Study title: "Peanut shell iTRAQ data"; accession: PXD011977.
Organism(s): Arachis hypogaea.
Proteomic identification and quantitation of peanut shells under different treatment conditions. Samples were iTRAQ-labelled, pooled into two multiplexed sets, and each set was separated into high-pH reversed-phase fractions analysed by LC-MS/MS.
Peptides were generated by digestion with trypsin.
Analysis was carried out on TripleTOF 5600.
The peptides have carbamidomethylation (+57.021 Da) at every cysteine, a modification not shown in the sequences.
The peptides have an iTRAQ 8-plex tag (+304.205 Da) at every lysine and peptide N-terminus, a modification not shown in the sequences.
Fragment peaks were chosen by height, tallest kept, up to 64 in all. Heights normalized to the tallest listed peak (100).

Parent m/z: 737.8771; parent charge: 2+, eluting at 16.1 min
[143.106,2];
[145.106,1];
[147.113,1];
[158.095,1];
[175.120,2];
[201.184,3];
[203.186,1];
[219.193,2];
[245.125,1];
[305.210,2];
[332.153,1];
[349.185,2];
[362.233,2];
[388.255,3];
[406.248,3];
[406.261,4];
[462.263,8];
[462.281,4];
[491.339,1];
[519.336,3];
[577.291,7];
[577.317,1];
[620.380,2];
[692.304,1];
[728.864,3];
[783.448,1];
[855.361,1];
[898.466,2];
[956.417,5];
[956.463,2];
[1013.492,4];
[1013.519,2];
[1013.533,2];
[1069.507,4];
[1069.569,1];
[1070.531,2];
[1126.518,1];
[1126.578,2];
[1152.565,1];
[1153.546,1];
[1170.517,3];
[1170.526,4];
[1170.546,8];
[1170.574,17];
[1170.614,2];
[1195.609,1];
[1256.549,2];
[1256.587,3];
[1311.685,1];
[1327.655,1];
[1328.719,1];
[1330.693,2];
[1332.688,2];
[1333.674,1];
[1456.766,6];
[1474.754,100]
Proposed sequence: TITYDDLSSR (0.99)
Elemental formula: C56[13C]7H103N16[15N]O23 | Share of listed intensity explained: 63% | Cleavages seen: 8 of 9 | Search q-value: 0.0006 | Measured neutral mass: 1473.740 Da
Explained peaks:
[143.106,2] <?>;
[145.106,1] <?>;
[147.113,1] <?>;
[158.095,1] <y1-NH3>;
[175.120,2] <y1>;
[201.184,3] <?>;
[203.186,1] <?>;
[219.193,2] <?>;
[245.125,1] <y2-NH3>;
[305.210,2] <cleaved tag>;
[332.153,1] <y3-NH3>;
[349.185,2] <y3>;
[362.233,2] <?>;
[388.255,3] <?>;
[406.248,3] <?>;
[406.261,4] <b1>;
[462.263,8] <y4>;
[462.281,4] <?>;
[491.339,1] <a2>;
[519.336,3] <b2>;
[577.291,7] <y5>;
[577.317,1] <?>;
[620.380,2] <b3>;
[692.304,1] <y6>;
[728.864,3] <precursor-H2O^2+>;
[783.448,1] <b4>;
[855.361,1] <y7>;
[898.466,2] <b5>;
[956.417,5] <y8>;
[956.463,2] <?>;
[1013.492,4] <?>;
[1013.519,2] <b6>;
[1013.533,2] <?>;
[1069.507,4] <y9>;
[1069.569,1] <?>;
[1070.531,2] <?>;
[1126.518,1] <?>;
[1126.578,2] <b7>;
[1152.565,1] <?>;
[1153.546,1] <?>;
[1170.517,3] <?>;
[1170.526,4] <?>;
[1170.546,8] <?>;
[1170.574,17] <?>;
[1170.614,2] <?>;
[1195.609,1] <b8-H2O>;
[1256.549,2] <?>;
[1256.587,3] <?>;
[1311.685,1] <?>;
[1327.655,1] <?>;
[1328.719,1] <?>;
[1330.693,2] <?>;
[1332.688,2] <?>;
[1333.674,1] <?>;
[1456.766,6] <?>;
[1474.754,100] <precursor>